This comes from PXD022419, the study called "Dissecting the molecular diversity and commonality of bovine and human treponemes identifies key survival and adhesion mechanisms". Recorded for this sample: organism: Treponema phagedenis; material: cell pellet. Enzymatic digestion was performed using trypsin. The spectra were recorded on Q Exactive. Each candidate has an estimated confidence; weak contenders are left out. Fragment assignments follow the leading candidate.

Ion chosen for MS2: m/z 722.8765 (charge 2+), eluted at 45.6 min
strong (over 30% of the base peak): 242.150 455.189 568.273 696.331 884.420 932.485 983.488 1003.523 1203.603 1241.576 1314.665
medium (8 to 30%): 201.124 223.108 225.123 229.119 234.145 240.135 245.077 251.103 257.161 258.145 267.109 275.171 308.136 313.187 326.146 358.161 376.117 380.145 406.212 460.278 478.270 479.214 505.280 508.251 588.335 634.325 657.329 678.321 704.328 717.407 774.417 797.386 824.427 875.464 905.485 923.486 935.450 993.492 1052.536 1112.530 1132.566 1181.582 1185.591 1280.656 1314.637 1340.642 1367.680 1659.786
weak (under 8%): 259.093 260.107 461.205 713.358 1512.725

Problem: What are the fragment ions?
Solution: 460.28 -> y4, 588.34 -> y5, 774.42 -> y6, 875.46 -> y7, 932.49 -> y8, 1003.52 -> y9, 1132.57 -> y10, 1203.60 -> y11, 242.15 -> b2, 313.19 -> b3, 1185.59 -> y11-H2O, 1314.64 -> y12-NH3, 657.33 -> y12-H2O++, 225.12 -> b2-NH3

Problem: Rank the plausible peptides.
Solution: LQAEAGTWQEAIK
Match probability: 0.99
Could also be: n/a
Probable second peptide in the scan: TSHEIQKVEEVSYEVMQK, 3+, precursor 722.03. Ions: 275.17 -> y2, 326.15 -> b3, 406.21 -> y3, 455.19 -> b4, 505.28 -> y4, 568.27 -> b5, 634.33 -> y5, 696.33 -> b6, 797.39 -> y6, 824.43 -> b7, 884.42 -> y7, 983.49 -> y8, 1052.54 -> b9, 1112.53 -> y9, 1181.58 -> b10, 1241.58 -> y10, 1280.66 -> b11, 1340.64 -> y11, 1367.68 -> b12, 1659.79 -> b14